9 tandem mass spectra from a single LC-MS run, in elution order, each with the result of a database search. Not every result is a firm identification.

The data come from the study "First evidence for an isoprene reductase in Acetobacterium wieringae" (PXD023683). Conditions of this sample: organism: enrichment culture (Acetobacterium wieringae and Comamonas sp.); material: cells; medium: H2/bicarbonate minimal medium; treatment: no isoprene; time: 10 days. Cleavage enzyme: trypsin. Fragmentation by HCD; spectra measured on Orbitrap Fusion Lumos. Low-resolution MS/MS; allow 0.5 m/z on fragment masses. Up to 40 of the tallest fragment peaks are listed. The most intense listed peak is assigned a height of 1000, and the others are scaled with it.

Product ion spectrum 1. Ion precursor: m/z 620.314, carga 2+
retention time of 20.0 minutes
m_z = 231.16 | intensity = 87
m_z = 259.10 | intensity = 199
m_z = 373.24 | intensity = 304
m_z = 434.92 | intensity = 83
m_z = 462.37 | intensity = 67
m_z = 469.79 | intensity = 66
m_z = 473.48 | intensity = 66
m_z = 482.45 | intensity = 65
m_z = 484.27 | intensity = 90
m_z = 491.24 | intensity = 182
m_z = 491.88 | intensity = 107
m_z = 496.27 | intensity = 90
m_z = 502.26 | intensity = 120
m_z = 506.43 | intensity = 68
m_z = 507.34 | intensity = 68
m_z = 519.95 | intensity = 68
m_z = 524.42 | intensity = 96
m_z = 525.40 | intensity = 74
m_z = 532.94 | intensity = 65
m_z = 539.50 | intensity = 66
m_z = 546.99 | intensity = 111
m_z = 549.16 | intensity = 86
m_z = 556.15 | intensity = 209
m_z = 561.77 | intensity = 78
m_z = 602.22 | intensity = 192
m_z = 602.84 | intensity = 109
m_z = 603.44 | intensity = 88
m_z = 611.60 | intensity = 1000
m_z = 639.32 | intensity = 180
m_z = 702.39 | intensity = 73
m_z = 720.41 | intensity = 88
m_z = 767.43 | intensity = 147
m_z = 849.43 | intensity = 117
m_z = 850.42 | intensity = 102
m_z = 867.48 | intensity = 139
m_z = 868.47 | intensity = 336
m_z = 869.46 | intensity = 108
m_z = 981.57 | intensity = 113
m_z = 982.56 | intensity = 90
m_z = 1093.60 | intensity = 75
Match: EEITKHEPEK [0.99]
Chemical formula: C53H86N14O20
Monoisotopic mass: 1238.6143 Da
Residues the ladder does not order: P8-K10
Peak annotations:
* 231.16 = a_2
* 259.10 = b_2
* 373.24 = y_3
* 434.92 = y_7++
* 482.45 = y_8-H2O++
* 484.27 = y_4-H2O
* 491.24 = y_8++
* 502.26 = y_4
* 556.15 = y_9++
* 611.60 = precursor-H2O++
* 639.32 = y_5
* 720.41 = b_6-H2O
* 767.43 = y_6
* 849.43 = b_7-H2O
* 867.48 = b_7
* 868.47 = y_7
* 869.46 = y_7 isotope
* 981.57 = y_8
* 982.56 = y_8 isotope

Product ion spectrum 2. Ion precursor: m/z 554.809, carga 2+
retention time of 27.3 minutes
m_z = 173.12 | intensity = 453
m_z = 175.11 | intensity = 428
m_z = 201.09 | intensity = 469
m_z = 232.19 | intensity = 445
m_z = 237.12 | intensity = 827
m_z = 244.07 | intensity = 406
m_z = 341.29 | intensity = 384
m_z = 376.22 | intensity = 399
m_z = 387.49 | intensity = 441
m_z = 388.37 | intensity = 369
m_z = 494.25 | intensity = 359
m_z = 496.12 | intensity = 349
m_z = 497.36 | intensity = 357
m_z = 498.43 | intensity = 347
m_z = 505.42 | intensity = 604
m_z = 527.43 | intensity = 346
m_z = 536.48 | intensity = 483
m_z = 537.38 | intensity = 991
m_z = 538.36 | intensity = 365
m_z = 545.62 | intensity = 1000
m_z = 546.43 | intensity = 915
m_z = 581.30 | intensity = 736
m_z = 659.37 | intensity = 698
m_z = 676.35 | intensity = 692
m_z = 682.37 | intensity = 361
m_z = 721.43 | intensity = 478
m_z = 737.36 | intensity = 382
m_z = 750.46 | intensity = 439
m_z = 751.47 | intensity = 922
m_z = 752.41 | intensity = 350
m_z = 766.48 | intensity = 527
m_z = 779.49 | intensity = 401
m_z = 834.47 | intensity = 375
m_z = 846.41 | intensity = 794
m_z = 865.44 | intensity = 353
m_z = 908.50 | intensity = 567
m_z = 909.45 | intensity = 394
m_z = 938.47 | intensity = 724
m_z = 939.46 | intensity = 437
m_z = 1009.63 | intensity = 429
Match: N[Deamidated]NIHQLIQK [0.80] or NN[Deamidated]IHQLIQK [0.10]
Peak annotations (first sequence):
* 497.36 = y_8++
* 545.62 = precursor-H2O++
* 721.43 = b_6
* 766.48 = y_6
* 834.47 = b_7

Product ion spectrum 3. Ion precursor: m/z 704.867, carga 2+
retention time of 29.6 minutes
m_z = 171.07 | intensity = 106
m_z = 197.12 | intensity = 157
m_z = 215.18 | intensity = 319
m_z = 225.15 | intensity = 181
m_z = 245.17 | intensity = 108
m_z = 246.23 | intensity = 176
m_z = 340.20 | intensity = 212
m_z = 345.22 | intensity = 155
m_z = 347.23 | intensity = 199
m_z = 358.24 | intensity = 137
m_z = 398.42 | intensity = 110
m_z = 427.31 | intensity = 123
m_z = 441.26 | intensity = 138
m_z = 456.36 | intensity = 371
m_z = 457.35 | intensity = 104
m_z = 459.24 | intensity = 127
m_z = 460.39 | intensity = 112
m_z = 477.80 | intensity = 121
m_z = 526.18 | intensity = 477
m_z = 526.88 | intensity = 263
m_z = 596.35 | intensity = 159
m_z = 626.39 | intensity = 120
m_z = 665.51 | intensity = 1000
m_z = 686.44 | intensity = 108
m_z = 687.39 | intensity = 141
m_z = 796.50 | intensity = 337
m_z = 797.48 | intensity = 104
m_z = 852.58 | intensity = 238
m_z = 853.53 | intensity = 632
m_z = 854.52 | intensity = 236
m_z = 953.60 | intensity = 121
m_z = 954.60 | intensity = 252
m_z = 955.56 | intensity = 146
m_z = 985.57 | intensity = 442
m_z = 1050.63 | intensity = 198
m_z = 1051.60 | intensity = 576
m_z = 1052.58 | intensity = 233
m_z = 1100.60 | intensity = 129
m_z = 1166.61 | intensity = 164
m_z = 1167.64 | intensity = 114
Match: ELDPTGPN[Deamidated]QPIVK [0.65] or ELDPTGPNQ[Deamidated]PIVK [0.30]
Peak annotations (first sequence):
* 215.18 = a_2
* 225.15 = b_2-H2O
* 246.23 = y_2
* 340.20 = b_3-H2O
* 358.24 = b_3
* 427.31 = y_8++ or a_4
* 456.36 = y_4
* 457.35 = y_4 isotope
* 477.80 = y_9++
* 526.18 = y_10++
* 796.50 = y_7
* 797.48 = y_7 isotope
* 853.53 = y_8
* 854.52 = y_8 isotope
* 953.60 = b_9
* 954.60 = y_9
* 955.56 = y_9 isotope
* 1050.63 = b_10
* 1051.60 = y_10
* 1052.58 = y_10 isotope
* 1166.61 = y_11
* 1167.64 = y_11 isotope

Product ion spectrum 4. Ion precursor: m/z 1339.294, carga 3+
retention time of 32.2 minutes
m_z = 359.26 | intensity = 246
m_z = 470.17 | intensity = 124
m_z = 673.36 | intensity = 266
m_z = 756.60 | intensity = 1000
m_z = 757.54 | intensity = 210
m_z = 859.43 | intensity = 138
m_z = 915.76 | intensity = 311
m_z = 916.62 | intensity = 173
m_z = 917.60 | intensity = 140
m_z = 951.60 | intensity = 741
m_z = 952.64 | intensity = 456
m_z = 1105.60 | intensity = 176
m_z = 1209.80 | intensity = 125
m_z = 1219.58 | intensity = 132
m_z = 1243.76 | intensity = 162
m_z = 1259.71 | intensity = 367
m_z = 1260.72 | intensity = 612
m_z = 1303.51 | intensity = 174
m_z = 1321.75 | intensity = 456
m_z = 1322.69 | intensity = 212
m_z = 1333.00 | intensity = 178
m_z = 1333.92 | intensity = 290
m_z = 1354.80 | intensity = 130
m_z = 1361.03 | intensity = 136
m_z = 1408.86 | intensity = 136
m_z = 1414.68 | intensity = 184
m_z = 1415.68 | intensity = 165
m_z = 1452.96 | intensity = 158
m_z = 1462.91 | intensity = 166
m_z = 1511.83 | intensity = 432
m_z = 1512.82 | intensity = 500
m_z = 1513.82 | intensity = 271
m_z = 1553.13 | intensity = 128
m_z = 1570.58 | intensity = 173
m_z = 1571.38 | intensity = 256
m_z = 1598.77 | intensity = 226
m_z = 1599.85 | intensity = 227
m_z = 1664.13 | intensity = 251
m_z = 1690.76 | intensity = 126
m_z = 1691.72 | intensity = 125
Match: QSTTSNAWSEALNNKNEPLSENSPPVNTSAAESAQPDK as its M+2 isotope [0.50] or QSTTSNAWSEALNNKNEPLSENSPPVNTSAAESAQ[Deamidated]PDK as its M+1 isotope [0.05]
Peak annotations (first sequence):
* 359.26 = y_3
* 470.17 = y_4-NH3
* 673.36 = b_7-NH3
* 756.60 = y_15++
* 859.43 = b_8-NH3
* 951.60 = y_27+++
* 1259.71 = b_12-NH3
* 1333.00 = precursor-H2O+++
* 1414.68 = y_14
* 1415.68 = y_14 isotope
* 1452.96 = y_28-H2O++
* 1511.83 = y_15
* 1512.82 = y_15 isotope
* 1598.77 = y_16
* 1599.85 = y_16 isotope

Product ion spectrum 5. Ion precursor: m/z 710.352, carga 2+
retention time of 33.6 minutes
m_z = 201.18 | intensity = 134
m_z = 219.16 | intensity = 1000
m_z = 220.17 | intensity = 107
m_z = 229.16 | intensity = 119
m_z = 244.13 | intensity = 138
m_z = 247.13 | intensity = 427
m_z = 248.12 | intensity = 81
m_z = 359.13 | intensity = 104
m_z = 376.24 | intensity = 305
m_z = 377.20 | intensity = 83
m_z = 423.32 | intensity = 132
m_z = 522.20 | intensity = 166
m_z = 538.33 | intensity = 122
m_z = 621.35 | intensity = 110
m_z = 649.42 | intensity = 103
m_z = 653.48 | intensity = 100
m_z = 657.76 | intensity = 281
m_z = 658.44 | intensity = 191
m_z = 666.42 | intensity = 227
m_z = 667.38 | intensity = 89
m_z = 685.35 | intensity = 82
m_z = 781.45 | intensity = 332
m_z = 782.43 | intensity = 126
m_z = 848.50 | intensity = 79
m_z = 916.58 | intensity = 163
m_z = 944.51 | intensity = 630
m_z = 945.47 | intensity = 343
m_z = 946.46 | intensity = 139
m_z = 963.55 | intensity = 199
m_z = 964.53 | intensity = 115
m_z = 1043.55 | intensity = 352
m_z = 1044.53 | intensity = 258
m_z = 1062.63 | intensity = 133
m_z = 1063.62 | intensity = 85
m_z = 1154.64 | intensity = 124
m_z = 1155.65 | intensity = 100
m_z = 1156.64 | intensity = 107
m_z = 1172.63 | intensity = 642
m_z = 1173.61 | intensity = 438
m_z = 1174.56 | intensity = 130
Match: FVEVYDQDYLK as its M+1 isotope [0.90]
Chemical formula: C67H95N13O21
Monoisotopic mass: 1417.6765 Da
Residues the ladder does not order: F1-V2, Y9-K11
Peak annotations:
* 219.16 = a_2
* 229.16 = b_2-H2O
* 247.13 = b_2
* 376.24 = b_3
* 377.20 = b_3 isotope
* 423.32 = y_3
* 538.33 = y_4
* 649.42 = y_5-NH3
* 666.42 = y_5
* 667.38 = y_5 isotope
* 781.45 = y_6
* 782.43 = y_6 isotope
* 944.51 = y_7
* 945.47 = y_7 isotope
* 1043.55 = y_8
* 1044.53 = y_8 isotope
* 1154.64 = y_9-H2O
* 1155.65 = y_9-H2O isotope
* 1172.63 = y_9
* 1173.61 = y_9 isotope

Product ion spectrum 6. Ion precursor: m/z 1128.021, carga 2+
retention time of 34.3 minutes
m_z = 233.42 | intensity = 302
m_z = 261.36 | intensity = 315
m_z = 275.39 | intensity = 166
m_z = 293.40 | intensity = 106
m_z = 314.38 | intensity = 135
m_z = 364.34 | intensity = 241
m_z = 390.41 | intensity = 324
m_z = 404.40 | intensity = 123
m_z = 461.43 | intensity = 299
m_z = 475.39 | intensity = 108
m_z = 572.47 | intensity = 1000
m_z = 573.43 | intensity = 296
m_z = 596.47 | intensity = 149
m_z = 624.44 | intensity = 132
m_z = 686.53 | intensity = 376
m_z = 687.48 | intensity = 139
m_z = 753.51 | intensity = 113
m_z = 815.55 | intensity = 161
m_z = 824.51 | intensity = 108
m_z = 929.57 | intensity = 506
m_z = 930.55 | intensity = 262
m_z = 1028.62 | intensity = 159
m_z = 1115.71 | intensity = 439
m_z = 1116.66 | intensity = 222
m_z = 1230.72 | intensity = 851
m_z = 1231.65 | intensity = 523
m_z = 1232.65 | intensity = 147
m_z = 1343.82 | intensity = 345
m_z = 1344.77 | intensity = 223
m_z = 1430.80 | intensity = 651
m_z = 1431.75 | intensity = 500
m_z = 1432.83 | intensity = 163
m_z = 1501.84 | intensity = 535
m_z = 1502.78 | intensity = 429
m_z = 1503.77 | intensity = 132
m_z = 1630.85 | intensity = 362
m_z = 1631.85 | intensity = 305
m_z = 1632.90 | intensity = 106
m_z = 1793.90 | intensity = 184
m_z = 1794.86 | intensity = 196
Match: FLEAYEASIDSVN[Deamidated]ENPAEGAK [0.50] or FLEAYEASIDSVNEN[Deamidated]PAEGAK [0.05]
Peak annotations (first sequence):
* 233.42 = a_2
* 261.36 = b_2
* 275.39 = y_3
* 390.41 = b_3
* 404.40 = y_4
* 461.43 = b_4
* 475.39 = y_5
* 572.47 = y_6
* 573.43 = y_6 isotope
* 596.47 = a_5
* 624.44 = b_5
* 686.53 = y_7
* 687.48 = y_7 isotope
* 753.51 = b_6
* 815.55 = y_8
* 824.51 = b_7
* 930.55 = y_9
* 1116.66 = y_11
* 1231.65 = y_12
* 1232.65 = y_12 isotope
* 1344.77 = y_13
* 1431.75 = y_14
* 1432.83 = y_14 isotope
* 1631.85 = y_16
* 1632.90 = y_16 isotope

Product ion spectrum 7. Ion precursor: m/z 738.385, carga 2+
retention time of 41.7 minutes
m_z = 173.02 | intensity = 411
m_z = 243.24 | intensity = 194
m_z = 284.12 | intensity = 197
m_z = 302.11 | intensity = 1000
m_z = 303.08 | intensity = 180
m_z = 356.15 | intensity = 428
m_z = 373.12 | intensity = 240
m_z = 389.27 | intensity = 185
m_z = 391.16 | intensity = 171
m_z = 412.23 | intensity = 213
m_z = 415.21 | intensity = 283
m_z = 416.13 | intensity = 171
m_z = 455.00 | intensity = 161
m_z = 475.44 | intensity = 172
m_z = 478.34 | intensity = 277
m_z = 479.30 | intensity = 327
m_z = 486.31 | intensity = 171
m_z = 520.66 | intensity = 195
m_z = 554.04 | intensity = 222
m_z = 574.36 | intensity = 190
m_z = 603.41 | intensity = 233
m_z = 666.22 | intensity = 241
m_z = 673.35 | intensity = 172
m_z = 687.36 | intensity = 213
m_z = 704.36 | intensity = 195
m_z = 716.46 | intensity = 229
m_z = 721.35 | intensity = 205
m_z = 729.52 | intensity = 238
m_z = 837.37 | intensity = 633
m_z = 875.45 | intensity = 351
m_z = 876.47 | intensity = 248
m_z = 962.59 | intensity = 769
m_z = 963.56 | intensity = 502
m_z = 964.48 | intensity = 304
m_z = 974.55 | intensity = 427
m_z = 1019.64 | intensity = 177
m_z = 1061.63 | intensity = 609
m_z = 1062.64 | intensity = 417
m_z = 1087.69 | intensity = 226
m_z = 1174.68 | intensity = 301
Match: N[Deamidated]GEIVSPLEFIEK [0.95]
Chemical formula: C67H106N14O23
Monoisotopic mass: 1474.7555 Da
Residues the ladder does not order: N1-G2, P7-F10, I11-K13
Peak annotations:
* 173.02 = b_2
* 284.12 = b_3-H2O
* 302.11 = b_3
* 389.27 = y_3
* 415.21 = b_4
* 486.31 = a_5
* 729.52 = precursor-H2O++
* 875.45 = y_7
* 876.47 = y_7 isotope
* 962.59 = y_8
* 963.56 = y_8 isotope
* 1061.63 = y_9
* 1062.64 = y_9 isotope
* 1087.69 = b_10
* 1174.68 = y_10

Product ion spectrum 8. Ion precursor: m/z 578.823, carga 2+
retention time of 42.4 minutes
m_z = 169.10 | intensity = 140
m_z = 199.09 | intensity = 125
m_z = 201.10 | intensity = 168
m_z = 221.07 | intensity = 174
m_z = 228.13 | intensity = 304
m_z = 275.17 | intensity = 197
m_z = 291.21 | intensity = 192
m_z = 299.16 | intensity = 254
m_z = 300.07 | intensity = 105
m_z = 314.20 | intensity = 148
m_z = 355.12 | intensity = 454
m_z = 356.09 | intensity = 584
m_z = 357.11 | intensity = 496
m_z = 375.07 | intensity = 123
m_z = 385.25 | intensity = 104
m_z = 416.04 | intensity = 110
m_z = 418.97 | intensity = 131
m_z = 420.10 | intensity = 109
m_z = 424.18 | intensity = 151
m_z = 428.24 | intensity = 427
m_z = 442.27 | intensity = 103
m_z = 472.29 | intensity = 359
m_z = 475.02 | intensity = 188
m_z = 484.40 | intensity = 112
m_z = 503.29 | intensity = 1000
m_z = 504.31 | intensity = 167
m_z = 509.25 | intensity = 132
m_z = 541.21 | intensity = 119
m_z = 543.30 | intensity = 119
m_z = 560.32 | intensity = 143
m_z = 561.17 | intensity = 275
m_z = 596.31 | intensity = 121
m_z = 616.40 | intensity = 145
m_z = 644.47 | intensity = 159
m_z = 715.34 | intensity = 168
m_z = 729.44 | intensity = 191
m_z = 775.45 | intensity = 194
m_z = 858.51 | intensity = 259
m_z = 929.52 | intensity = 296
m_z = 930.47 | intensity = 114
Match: [Carbamyl]-ALAEILPMQK [0.80]
Peak annotations:
* 228.13 = b_2
* 275.17 = y_2
* 299.16 = b_3
* 428.24 = b_4
* 503.29 = y_4
* 504.31 = y_4 isotope
* 541.21 = b_5
* 616.40 = y_5
* 729.44 = y_6
* 858.51 = y_7
* 929.52 = y_8
* 930.47 = y_8 isotope

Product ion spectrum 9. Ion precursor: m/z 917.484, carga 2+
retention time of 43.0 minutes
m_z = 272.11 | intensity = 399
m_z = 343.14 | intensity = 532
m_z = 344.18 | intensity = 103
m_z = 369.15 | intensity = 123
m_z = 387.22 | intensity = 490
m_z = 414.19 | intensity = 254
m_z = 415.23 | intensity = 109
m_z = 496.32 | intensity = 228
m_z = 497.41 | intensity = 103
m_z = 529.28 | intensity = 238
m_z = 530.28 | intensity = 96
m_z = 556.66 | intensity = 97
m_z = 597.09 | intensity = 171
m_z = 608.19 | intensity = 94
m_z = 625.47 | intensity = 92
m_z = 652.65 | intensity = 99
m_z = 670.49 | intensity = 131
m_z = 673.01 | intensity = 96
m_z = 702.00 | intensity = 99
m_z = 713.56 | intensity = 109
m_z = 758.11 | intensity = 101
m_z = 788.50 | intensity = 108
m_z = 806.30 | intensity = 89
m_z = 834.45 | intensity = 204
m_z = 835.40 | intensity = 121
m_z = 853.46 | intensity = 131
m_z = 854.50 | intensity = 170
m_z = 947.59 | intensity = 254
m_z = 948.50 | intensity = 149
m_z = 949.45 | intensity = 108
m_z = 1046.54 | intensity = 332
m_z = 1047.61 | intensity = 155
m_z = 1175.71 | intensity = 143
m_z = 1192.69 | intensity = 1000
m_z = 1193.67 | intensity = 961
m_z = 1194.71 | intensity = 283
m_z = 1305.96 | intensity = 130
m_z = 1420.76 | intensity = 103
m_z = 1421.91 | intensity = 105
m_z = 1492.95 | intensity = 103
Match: [Carbamyl]-VEAADIPELVEEHLVK [0.90]
Chemical formula: C81H132N20O28
Monoisotopic mass: 1832.9520 Da
Residues the ladder does not order: V1-E2, P7-L9, V10-E11, H13-K16
Peak annotations:
* 272.11 = b_2
* 343.14 = b_3
* 414.19 = b_4
* 496.32 = y_4
* 497.41 = y_4 isotope
* 529.28 = b_5
* 530.28 = b_5 isotope
* 597.09 = y_10++
* 625.47 = y_5
* 702.00 = y_12-H2O++
* 853.46 = y_7
* 1175.71 = y_10-NH3
* 1192.69 = y_10
* 1420.76 = y_12
* 1421.91 = y_12 isotope